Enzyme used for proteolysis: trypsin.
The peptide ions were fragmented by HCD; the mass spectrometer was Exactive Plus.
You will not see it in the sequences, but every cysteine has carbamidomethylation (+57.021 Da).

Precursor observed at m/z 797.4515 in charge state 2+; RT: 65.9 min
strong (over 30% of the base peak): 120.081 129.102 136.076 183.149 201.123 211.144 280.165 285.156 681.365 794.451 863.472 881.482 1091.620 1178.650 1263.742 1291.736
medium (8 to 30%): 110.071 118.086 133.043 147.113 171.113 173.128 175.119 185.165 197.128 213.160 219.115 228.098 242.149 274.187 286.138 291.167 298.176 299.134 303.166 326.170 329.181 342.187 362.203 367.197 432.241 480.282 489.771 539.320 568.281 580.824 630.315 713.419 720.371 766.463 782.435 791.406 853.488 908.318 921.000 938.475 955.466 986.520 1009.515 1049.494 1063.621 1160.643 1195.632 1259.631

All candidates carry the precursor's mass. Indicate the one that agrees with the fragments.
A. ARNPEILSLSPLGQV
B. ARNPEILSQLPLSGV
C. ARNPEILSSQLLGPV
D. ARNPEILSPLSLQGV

It is D, ARNPEILSPLSLQGV.

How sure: 0.99
Peak assignments: 118.086: y1, 303.166: y3, 713.419: y7, 342.187: b3, 568.281: b5, 681.365: b6, 794.451: b7, 881.482: b8, 489.771: b9 2+, 1091.620: b10, 1178.650: b11, 1291.736: b12, 285.156: y3-H2O, 286.138: y3-NH3, 782.435: y8-H2O, 863.472: b8-H2O, 432.241: b8-H2O 2+, 1160.643: b11-H2O, 580.824: b11-H2O 2+, 853.488: a8, 1063.621: a10, 1263.742: a12, 280.165: internal LSP-H2O, 298.176: internal LSP, 329.181: internal SLQ, 539.320: internal PLSLQ